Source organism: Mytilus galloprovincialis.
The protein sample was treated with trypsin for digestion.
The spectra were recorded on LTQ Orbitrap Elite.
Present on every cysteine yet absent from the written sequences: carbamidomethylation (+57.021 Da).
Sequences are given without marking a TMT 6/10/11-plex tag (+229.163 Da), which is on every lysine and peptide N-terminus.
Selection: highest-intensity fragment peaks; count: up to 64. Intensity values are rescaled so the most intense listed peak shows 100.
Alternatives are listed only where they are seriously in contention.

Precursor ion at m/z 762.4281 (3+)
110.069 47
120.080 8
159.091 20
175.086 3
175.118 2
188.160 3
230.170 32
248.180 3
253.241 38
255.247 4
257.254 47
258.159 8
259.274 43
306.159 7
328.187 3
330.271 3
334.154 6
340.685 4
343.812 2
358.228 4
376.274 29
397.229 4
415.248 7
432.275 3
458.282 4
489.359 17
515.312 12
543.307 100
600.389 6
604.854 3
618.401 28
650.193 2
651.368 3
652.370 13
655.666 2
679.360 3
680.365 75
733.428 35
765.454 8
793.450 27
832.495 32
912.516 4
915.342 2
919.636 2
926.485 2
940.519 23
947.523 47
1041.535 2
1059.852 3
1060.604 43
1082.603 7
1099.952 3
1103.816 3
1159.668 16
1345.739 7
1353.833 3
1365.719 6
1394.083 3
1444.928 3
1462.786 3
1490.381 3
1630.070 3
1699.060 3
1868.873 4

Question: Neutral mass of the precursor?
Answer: Take the m/z, subtract 1.00728, multiply what remains by 3, and you get 2284.262 Da.

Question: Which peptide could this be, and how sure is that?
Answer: QGQHLFWVLDVDELK
Reliability: secure, 99%

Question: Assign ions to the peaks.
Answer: H immonium 110.069, F immonium 120.080, W immonium 159.091, whole tag 230.170, int(FW-CO) 306.159, int(VLD) 328.187, int(FW) 334.154, b4++ 340.685, b1 358.228, y1 376.274, b5++ 397.229, b2 415.248, y2 489.359, a3 515.312, b3 543.307, y3-H2O 600.389, y3 618.401, a4 652.370, b4 680.365, y4 733.428, a5 765.454, b5 793.450, y5 832.495, b6 940.519, y6 947.523, y7 1060.604, y8 1159.668

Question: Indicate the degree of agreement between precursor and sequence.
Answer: Calculation gives m/z 762.4280, hence an error of +0.1 ppm.

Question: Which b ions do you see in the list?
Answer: b1, b2, b3, b4, b5 and b6.